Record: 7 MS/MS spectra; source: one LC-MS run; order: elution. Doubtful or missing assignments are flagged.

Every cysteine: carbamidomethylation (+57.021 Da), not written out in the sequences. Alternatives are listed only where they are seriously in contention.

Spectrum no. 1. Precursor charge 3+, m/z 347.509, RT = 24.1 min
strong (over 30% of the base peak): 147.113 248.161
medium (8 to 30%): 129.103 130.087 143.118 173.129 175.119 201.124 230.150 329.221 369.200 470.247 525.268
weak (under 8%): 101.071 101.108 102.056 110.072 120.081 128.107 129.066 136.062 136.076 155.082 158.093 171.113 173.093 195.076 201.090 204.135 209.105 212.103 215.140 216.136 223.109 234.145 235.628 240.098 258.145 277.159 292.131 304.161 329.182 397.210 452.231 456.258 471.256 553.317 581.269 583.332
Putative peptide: EQAELTGHR (confidence 70%)
Peak labels:
y1: 175.119
y4: 470.247
y3: 369.200
a1: 102.056
y5: 583.332
b2-18: 240.098
imm H: 110.072
y1-17: 158.093
y4^2: 235.628
imm Q: 101.071

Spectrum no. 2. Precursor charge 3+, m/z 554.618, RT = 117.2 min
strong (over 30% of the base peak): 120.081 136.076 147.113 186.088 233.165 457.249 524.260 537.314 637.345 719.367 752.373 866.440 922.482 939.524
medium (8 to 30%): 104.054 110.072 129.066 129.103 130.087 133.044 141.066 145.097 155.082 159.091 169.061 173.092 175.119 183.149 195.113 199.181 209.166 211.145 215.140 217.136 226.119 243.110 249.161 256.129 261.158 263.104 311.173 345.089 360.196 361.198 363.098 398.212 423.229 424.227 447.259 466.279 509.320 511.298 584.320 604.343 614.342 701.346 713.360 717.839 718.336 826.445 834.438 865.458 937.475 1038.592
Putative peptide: IFDSCVLLEHSVNK as its M+1 isotope (confidence 99%)
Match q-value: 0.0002
Peak labels:
y8-17: 922.482
imm F: 120.081
a2: 233.165
y1: 147.113
y8: 939.524
y1-18: 129.103
y7: 826.445
y6: 713.360
b2: 261.158
y5: 584.320
imm C(cam): 133.044
imm H: 110.072
y9: 1038.592
y1-17: 130.087
int DSC: 363.098
y9-17^2: 511.298
y4: 447.259
int DSC-18: 345.089

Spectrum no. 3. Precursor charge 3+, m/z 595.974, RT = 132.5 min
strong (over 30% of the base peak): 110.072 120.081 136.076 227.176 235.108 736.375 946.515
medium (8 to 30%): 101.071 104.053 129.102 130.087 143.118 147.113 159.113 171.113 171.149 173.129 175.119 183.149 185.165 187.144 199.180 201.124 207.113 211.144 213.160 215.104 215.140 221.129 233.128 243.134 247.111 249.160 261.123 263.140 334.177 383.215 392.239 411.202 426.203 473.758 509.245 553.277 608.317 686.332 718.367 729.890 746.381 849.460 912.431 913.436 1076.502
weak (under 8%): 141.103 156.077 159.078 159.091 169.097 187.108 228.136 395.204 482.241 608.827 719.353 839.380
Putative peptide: IETFGQYPLQVNGYR as its M+1 isotope (confidence 99%)
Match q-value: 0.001
Peak labels:
imm Y: 136.076
imm F: 120.081
y6: 736.375
y8: 946.515
y5: 608.317
y1: 175.119
a2: 215.140
y7: 849.460
y4: 509.245
imm Q: 101.071
b2: 243.134
y8^2: 473.758
y6-17: 719.353
y3: 395.204

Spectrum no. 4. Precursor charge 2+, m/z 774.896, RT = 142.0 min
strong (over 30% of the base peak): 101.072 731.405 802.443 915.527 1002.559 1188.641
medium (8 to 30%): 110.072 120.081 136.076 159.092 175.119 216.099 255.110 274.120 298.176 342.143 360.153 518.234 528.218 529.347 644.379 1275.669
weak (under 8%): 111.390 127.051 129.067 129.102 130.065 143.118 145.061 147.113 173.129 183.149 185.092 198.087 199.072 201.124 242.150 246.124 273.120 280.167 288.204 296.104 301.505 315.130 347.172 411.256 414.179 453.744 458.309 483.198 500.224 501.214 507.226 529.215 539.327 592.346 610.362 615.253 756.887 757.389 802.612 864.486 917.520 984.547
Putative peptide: GSQSWSLASDAGLLR as its M+1 isotope (confidence 99%)
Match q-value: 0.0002
Peak labels:
y10: 1002.559
y8: 802.443
y7: 731.405
y9: 915.527
imm Q: 101.072
y11: 1188.641
y12: 1275.669
y5: 529.347
y1: 175.119
b4: 360.153
b4-18: 342.143
int SQ: 216.099
b5-18: 528.218
b3-18: 255.110
y6: 644.379
imm W: 159.092
int SW: 274.120
int SQ-18: 198.087
y4: 458.309
b2: 145.061
b2-18: 127.051
b3: 273.120
int AGL: 242.150
y2: 288.204
int SL: 201.124
int AG: 129.067
b6-18: 615.253
int SW-28: 246.124
y10-18: 984.547
int SL-28: 173.129

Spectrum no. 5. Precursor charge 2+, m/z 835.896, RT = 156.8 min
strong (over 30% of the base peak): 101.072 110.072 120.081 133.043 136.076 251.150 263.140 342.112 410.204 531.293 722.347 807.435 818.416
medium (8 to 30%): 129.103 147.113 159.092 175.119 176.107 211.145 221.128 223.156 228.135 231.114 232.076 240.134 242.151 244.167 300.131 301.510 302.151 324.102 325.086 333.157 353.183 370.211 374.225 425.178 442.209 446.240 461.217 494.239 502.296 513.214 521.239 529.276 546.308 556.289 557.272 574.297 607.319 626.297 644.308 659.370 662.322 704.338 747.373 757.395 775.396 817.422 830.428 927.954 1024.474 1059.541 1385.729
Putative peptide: CSSTLLLLNGQAACY (confidence 65%)
Peak labels:
y2: 342.112
imm Y: 136.076
a1: 133.043
imm Q: 101.072
b10: 1059.541
b6: 662.322
b7: 775.396
b7-18: 757.395
y2-18: 324.102
b6-18: 644.308

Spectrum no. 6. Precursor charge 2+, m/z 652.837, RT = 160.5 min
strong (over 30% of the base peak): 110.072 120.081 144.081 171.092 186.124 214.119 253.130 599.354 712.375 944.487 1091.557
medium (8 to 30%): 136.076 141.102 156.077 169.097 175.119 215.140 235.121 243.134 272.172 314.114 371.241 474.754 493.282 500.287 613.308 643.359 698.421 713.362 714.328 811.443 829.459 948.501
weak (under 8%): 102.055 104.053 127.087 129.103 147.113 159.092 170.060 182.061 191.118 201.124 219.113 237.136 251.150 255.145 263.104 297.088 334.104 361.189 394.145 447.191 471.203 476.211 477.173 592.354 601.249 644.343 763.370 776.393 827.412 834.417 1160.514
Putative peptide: NVFN(+0.98)MVVEVPR (confidence 99%)
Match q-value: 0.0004
Peak labels:
a2: 186.124
y9: 1091.557
imm F: 120.081
b2: 214.119
y8: 944.487
y5: 599.354
y7-18: 811.443
y7: 829.459
y6: 698.421
y1: 175.119
y3: 371.241
y2: 272.172
y4: 500.287
imm M: 104.053
b3: 361.189
int FN(+0.98): 263.104
b4: 476.211
imm E: 102.055
int FN(+0.98)M: 394.145
y2-17: 255.145

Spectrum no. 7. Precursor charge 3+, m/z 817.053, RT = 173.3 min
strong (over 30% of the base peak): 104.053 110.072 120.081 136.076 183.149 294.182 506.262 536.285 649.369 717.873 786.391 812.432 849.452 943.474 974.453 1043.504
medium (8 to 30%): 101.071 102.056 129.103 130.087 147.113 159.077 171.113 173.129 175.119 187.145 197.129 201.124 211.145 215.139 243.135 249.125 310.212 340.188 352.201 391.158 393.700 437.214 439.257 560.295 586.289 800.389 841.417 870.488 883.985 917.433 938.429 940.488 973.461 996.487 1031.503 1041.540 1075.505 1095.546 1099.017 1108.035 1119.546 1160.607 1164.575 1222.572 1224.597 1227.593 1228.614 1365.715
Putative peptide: TIHVGFDAVTGEFTGMPEQWAR (confidence 90%)
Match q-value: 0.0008; Cleavage: one end was not made by the enzyme
Peak labels:
imm F: 120.081
y6: 786.391
y8: 974.453
imm H: 110.072
imm M: 104.053
b2: 215.139
y9: 1075.505
imm E: 102.056
y1: 175.119
a2: 187.145
y6^2: 393.700
b8: 841.417
b9: 940.488
imm Q: 101.071
b12: 1227.593
b2-18: 197.129
y10: 1222.572
b3: 352.201
y7: 917.433
y4: 560.295
b10: 1041.540

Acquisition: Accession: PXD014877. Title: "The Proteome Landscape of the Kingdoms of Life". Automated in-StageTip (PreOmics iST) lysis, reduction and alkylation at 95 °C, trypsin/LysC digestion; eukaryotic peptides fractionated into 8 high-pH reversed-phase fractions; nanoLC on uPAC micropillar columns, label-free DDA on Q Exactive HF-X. Sample conditions: organism: Gallus gallus; fraction: high-pH fraction 7. Protein cleavage by trypsin. Fragmentation | HCD.